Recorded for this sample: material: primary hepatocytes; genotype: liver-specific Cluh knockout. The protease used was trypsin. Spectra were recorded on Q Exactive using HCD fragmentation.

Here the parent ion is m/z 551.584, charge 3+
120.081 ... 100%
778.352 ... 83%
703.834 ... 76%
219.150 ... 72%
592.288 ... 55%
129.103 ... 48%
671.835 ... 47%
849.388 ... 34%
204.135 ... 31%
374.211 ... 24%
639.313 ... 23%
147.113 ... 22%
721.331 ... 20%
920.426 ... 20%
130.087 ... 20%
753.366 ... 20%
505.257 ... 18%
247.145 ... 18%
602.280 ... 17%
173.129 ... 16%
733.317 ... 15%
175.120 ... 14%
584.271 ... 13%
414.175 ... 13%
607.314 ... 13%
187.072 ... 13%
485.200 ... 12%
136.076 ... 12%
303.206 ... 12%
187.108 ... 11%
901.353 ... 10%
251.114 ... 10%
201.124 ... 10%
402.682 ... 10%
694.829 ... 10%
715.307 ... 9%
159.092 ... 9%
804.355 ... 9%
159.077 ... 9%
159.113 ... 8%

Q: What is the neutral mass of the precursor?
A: First m/z − 1.00728, then × 3: 1651.730 Da.

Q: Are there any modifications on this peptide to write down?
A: No, none.

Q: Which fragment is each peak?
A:
159.11,a2
175.12,y1
187.11,b2
374.21,y3
505.26,y4
584.27,b7-H2O
592.29,y5
602.28,b7
715.31,b8-H2O
721.33,y6
733.32,b8
778.35,y7
804.36,b9
849.39,y8
920.43,y9

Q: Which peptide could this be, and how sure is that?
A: VSEGSAAMAAGESMAQR
Estimated probability: 99%

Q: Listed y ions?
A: y1, y3, y4, y5, y6, y7, y8 and y9.

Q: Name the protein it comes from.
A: Oligoribonuclease, mitochondrial (Rexo2, Q9D8S4), residues 26 to 42.